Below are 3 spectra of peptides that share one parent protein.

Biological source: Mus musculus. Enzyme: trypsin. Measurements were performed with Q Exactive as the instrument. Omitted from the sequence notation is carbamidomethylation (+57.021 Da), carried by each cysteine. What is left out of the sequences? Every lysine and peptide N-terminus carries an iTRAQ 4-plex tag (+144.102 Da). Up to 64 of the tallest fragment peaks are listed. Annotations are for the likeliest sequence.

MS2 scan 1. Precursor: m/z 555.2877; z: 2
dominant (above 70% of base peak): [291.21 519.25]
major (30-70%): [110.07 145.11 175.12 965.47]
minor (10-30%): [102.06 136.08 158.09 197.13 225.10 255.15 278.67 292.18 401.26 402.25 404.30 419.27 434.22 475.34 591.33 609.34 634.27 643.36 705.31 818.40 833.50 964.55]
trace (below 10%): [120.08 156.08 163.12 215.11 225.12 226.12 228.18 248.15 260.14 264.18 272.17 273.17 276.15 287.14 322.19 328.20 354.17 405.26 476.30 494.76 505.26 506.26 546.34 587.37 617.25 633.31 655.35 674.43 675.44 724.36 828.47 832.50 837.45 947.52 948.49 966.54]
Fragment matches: 175.12 [y1 +R]; 519.25 [y4 +SQE]; 634.27 [y5 +N[+0.9840]]; 705.31 [y6 +A]; 818.40 [y7 +L]; 292.18 [b1 +F]; 405.26 [b2 +L]; 476.30 [b3 +A]; 591.33 [b4 +N[+0.9840]]; 158.09 [y1-NH3]; 287.14 [y2-NH3]; 617.25 [y5-NH3]; 264.18 [a1]; 102.06 [E immonium]; 120.08 [F immonium]; 145.11 [whole tag]
Sequence: FLAN[+0.9840]SQER 0.99

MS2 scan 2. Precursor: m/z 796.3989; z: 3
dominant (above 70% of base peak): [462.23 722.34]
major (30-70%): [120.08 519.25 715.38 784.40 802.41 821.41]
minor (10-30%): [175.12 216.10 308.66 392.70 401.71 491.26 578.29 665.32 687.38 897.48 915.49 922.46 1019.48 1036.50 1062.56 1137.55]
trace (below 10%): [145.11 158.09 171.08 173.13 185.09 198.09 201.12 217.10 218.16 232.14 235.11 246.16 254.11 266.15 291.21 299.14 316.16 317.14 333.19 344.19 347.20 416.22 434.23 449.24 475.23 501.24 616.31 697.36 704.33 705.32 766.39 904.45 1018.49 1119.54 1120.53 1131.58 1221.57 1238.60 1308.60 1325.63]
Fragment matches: 175.12 [y1 +R]; 232.14 [y2 +G]; 333.19 [y3 +T]; 434.23 [y4 +T]; 491.26 [y5 +G]; 578.29 [y6 +S]; 665.32 [y7 +S]; 722.34 [y8 +G]; 821.41 [y9 +V]; 922.46 [y10 +T]; 1036.50 [y11 +N]; 1137.55 [y12 +T]; 1238.60 [y13 +T]; 1325.63 [y14 +S]; 246.16 [b1 +T]; 347.20 [b2 +T]; 462.23 [b3 +N[+0.9840]]; 519.25 [b4 +G]; 616.31 [b5 +P]; 715.38 [b6 +V]; 802.41 [b7 +S]; 915.49 [b8 +L]; 1062.56 [b9 +F]; 158.09 [y1-NH3]; 316.16 [y3-NH3]; 416.22 [y4-H2O]; 704.33 [y8-H2O]; 705.32 [y8-NH3]; 904.45 [y10-H2O]; 1018.49 [y11-H2O]; 1019.48 [y11-NH3]; 1119.54 [y12-H2O]; 1120.53 [y12-NH3]; 1221.57 [y13-NH3]; 1308.60 [y14-NH3]; 501.24 [b4-H2O]; 697.36 [b6-H2O]; 784.40 [b7-H2O]; 897.48 [b8-H2O]; 1131.58 [b10-H2O]; 218.16 [a1]; 687.38 [a6]; 173.13 [internal SL-CO]; 198.09 [internal TN-H2O]; 201.12 [internal SL]; 216.10 [internal TN]; 217.10 [internal FS-H2O]; 235.11 [internal FS]; 299.14 [internal TTN-H2O]; 317.14 [internal TTN]; 120.08 [F immonium]; 145.11 [whole tag]
Sequence: TTN[+0.9840]GPVSLFSTTNTVGSSGTTGR 0.99

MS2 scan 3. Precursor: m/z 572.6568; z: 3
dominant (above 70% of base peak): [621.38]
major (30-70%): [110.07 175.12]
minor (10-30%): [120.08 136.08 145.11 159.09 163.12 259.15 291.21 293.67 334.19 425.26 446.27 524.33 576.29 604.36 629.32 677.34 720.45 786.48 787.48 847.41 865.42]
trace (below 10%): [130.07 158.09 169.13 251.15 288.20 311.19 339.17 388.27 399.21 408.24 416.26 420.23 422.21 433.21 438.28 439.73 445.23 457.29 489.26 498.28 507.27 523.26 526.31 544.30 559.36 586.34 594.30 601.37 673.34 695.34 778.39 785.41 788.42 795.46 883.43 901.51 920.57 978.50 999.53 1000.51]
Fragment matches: 175.12 [y1 +R]; 288.20 [y2 +L]; 425.26 [y3 +H]; 524.33 [y4 +V]; 621.38 [y5 +P]; 311.19 [y5++]; 720.45 [y6 +V]; 920.57 [y8 +SL]; 420.23 [b2 +FQ]; 507.27 [b3 +S]; 594.30 [b4 +S]; 695.34 [b5 +T]; 883.43 [b7 +TS]; 158.09 [y1-NH3]; 408.24 [y3-NH3]; 604.36 [y5-NH3]; 489.26 [b3-H2O]; 576.29 [b4-H2O]; 677.34 [b5-H2O]; 778.39 [b6-H2O]; 865.42 [b7-H2O]; 978.50 [b8-H2O]; 251.15 [internal HL]; 334.19 [internal PVH]; 110.07 [H immonium]; 120.08 [F immonium]; 145.11 [whole tag]
Sequence: FQSSTTSLVPVHLR 0.99

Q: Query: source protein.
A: Protein MENT (Ment, Q569E4).

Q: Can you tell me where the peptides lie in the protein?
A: TTNGPVSLFSTTNTVGSSGTTGR (125-147), FLANSQER (148-155), FQSSTTSLVPVHLR (289-302).

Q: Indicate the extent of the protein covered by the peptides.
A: Of the 350 residues in the protein, the peptides cover 45, or 13%.